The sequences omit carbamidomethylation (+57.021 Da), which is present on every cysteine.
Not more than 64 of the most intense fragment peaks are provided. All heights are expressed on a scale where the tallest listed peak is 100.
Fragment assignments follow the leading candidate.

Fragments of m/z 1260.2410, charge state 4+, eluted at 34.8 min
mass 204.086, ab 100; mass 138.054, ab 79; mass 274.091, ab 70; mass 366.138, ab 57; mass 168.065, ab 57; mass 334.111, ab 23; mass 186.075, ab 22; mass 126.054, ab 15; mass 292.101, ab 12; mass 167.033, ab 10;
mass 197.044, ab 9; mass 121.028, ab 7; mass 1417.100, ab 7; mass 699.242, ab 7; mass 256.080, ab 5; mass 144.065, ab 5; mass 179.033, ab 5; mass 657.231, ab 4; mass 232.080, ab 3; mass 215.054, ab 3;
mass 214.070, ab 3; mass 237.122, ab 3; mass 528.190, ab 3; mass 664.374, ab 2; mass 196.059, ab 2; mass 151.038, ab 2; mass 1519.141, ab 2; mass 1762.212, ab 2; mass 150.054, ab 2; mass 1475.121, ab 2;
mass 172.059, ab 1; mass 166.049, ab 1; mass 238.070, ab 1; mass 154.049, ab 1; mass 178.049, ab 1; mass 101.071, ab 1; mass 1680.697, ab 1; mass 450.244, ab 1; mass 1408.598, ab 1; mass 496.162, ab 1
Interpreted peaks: none made
Best match: no reliable match
Precursor neutral mass: 5036.935 Da

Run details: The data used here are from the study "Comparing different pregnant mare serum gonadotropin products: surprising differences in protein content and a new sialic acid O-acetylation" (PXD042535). The sample was sourced from Equus caballus. Experimental condition: material: pregnant mare serum gonadotropin product; product: company B. Proteins were digested with trypsin. MS/MS acquired on Q Exactive.